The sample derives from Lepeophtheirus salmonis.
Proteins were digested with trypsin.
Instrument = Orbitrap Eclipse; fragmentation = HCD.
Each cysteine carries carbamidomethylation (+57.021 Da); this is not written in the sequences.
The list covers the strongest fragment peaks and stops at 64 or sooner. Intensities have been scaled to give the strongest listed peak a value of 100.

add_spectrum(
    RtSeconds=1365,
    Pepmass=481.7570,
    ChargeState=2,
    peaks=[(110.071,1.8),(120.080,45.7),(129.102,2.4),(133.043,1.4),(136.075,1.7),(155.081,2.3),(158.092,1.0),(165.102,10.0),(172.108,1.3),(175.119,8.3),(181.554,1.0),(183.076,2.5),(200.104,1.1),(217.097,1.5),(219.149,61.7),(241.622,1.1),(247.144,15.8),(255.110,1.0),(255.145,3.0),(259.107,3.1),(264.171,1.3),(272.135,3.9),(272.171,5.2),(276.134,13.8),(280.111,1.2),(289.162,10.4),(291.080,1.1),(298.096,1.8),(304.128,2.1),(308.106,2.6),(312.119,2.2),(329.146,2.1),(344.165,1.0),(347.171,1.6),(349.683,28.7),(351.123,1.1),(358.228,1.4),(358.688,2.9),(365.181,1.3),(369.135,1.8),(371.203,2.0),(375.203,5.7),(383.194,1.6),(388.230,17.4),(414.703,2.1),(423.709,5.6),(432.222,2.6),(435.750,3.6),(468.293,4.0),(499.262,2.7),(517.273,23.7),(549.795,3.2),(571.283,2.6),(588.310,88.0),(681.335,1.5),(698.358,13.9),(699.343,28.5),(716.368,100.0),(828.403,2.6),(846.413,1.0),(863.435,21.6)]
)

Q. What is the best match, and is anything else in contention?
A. VFQAEVNR
Certainty: 99%

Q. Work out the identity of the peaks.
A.
m/z 716.368: y6
m/z 588.310: y5
m/z 219.149: a2
m/z 120.080: F immonium
m/z 349.683: y6-H2O++
m/z 699.343: y6-NH3
m/z 517.273: y4
m/z 863.435: y7
m/z 388.230: y3
m/z 247.144: b2
m/z 698.358: y6-H2O
m/z 276.134: int(FQ)
m/z 289.162: y2
m/z 175.119: y1
m/z 375.203: b3
m/z 423.709: y7-NH3++
m/z 272.135: y2-NH3
m/z 358.688: y6++
m/z 499.262: y4-H2O
m/z 571.283: y5-NH3
m/z 432.222: y7++
m/z 329.146: int(QAE)
m/z 371.203: y3-NH3
m/z 347.171: int(FQA)
m/z 172.108: int(QA-CO)
m/z 200.104: int(QA)
m/z 846.413: y7-NH3
m/z 158.092: y1-NH3

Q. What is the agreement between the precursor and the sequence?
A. The m/z calculates to 481.7563, so the error is +1.4 ppm.

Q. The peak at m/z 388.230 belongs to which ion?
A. The ion at m/z 388.230 is y3, corresponding to the last 3 residues (VNR), charge 1+.